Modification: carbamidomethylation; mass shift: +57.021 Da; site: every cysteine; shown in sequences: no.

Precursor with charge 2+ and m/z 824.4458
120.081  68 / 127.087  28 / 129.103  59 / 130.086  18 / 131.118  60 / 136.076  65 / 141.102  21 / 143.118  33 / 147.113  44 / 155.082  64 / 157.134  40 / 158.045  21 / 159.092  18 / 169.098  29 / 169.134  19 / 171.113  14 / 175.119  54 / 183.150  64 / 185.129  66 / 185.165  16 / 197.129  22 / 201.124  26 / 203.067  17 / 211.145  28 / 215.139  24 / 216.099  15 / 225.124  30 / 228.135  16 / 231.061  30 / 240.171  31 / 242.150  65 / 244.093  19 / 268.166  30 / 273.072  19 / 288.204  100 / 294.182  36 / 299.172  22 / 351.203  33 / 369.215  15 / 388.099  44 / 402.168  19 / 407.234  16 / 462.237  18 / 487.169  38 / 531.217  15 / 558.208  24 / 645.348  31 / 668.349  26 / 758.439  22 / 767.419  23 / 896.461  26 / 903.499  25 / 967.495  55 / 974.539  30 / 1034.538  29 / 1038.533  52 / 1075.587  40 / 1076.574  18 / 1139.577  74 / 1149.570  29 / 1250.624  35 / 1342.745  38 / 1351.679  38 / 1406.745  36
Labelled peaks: {"y1": 147.113, "y3": 407.234, "y5": 668.349, "y6": 767.419, "y7": 896.461, "y8": 967.495, "y9": 1038.533, "y10": 1139.577, "y13": 1406.745, "b2": 242.150, "b3": 299.172, "y1-H2O": 129.103, "y1-NH3": 130.086, "y8-CH4SO": 903.499, "y9-CH4SO": 974.539, "y10-CH4SO": 1075.587, "y13-CH4SO": 1342.745, "b2-NH3": 225.124, "b11-H2O": 1076.574, "int. GPI": 268.166, "int. GPIT": 369.215, "Imm-F": 120.081}
Rank 1: LQGPITAAEVNFM[Oxidation]LK
Match confidence: 99%
Modified residues: oxidation on M13
Molecular formula: C74H122N18O22S
Monoisotopic mass: 1646.8702 Da
Explained intensity: 37%
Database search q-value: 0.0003
Source protein: Glycerol-3-phosphate dehydrogenase [NAD(+)] (Gpdh, O96558)
Location: 298-312

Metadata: The sample: material: dried whole insect powder. Proteolysis: trypsin. The experiment used Q Exactive HF as its mass spectrometer.